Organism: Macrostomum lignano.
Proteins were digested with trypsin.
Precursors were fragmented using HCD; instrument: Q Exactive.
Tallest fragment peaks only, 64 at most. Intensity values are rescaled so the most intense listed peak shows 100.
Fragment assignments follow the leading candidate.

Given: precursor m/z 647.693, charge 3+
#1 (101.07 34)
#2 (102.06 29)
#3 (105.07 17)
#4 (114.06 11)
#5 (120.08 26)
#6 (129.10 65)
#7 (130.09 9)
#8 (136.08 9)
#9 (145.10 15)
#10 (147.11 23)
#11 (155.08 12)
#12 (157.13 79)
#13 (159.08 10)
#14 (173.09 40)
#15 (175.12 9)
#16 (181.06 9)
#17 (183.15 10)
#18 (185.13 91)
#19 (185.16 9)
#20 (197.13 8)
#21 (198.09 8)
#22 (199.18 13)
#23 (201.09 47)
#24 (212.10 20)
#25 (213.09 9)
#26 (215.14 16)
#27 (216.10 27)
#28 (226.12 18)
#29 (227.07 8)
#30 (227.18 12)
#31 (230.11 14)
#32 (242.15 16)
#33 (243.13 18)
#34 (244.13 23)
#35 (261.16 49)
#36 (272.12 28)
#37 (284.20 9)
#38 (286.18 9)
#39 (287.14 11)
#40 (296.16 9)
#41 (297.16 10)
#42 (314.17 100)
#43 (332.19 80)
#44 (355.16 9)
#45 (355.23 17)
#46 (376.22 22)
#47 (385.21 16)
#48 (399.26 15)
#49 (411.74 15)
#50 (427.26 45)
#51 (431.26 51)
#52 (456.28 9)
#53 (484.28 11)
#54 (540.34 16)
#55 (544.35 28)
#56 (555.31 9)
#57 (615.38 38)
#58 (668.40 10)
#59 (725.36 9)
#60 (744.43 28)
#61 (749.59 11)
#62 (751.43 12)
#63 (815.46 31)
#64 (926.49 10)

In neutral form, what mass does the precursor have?
M = (m/z − 1.00728) × 3 = 1940.057 Da.

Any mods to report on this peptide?
No reportable modification.

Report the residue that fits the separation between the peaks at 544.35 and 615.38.
They sit 71.03 apart, and that matches alanine (A) (residue mass 71.04).

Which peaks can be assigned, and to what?
| m/z | ion |
|---|---|
| 101.07 | immonium Q |
| 102.06 | immonium E |
| 129.10 | y1-H2O |
| 130.09 | y1-NH3 |
| 145.10 | int. TA-CO |
| 147.11 | y1 |
| 155.08 | int. TA-H2O |
| 157.13 | a2 |
| 159.08 | int. AS |
| 173.09 | int. TA |
| 185.13 | b2 |
| 198.09 | int. SQ-H2O |
| 199.18 | int. LL-CO |
| 201.09 | int. AE |
| 212.10 | int. QT-H2O |
| 215.14 | int. EL-CO |
| 216.10 | int. SQ |
| 227.18 | int. LL |
| 230.11 | int. QT |
| 242.15 | int. LQ |
| 243.13 | int. EL |
| 244.13 | y2-NH3 |
| 261.16 | y2 |
| 272.12 | int. AEA |
| 284.20 | int. ALV |
| 286.18 | a3 |
| 287.14 | int. ASQ |
| 296.16 | b3-H2O |
| 314.17 | b3 |
| 332.19 | y3 |
| 355.23 | int. LLQ |
| 385.21 | int. AEAL |
| 399.26 | a4 |
| 427.26 | b4 |
| 431.26 | y4 |
| 456.28 | int. LLQT |
| 484.28 | int. ELLQ |
| 540.34 | b5 |
| 544.35 | y5 |
| 615.38 | y6 |
| 668.40 | b6 |
| 744.43 | y7 |
| 751.43 | b7-H2O |
| 815.46 | y8 |
| 926.49 | y9-NH3 |

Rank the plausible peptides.
LAELLQTAASQAEALVANK
Confidence in the match: 99%

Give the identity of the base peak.
You are looking at b3 at m/z 314.17, which corresponds to the first 3 residues (LAE), charge 1+.

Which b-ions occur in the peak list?
b2, b3, b4, b5 and b6.

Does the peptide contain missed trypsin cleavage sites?
No site was missed.